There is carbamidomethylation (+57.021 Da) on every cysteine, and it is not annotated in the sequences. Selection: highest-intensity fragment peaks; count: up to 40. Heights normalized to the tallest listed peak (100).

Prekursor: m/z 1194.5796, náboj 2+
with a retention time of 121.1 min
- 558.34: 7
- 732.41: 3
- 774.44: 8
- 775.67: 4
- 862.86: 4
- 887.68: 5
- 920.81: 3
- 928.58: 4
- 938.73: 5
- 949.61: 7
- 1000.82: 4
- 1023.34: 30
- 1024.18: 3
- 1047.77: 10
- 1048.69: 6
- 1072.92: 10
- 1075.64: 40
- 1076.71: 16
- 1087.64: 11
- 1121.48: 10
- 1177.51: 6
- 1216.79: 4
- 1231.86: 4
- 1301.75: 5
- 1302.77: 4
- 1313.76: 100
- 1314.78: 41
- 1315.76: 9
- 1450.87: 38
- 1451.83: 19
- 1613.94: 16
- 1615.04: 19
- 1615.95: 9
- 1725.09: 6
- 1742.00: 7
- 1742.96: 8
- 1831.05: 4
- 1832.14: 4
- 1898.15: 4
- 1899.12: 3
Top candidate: FPVFGVQYHPESILSEYGYR
Confidence: 90%
Modifications: none; Molecular formula: C114H158N26O31; Precursor mass error: -5.9 ppm; Backbone bonds with an ion: 13 of 19; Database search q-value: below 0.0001; From protein: Para-aminobenzoate synthase component II (pabA, A0A0H3K6Q7); Residues: 161-180; Protein's organism: Staphylococcus aureus; Order taken from the database: G5-V6, S12-I13, S15-E16, Y17-R20
Interpreted peaks: y4 at 558.34, y6 at 774.44, y7 at 887.68, y9 at 1087.64, y10 at 1216.79, y11 at 1313.76, y12 at 1450.87, y13 at 1613.94, y14 at 1742.00, y16 at 1898.15, y16++ at 949.61, y17++ at 1023.34, y18++ at 1072.92, y19++ at 1121.48, b8 at 938.73, b9 at 1075.64, b11 at 1301.75, b14 at 1615.04, b16 at 1831.05, a9 at 1047.77, b9 isotope at 1076.71, b11 isotope at 1302.77, y11 isotope at 1314.78, y12 isotope at 1451.83, b14 isotope at 1615.95, y14 isotope at 1742.96, b16 isotope at 1832.14, y16 isotope at 1899.12

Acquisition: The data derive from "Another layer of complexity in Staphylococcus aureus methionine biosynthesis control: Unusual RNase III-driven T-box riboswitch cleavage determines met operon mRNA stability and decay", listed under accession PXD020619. The sample was prepared from Staphylococcus aureus subsp. aureus str. Newman. Experimental condition: strain: Newman; material: cells; medium: chemically defined medium without methionine; treatment: methionine addition after methionine deprivation; dose: 10 mM methionine; time: 240 min after methionine addition; method: Orbitrap Elite, label-free. Proteins were proteolysed with trypsin. Fragmented using CID. Fragment tolerance: 0.5 m/z.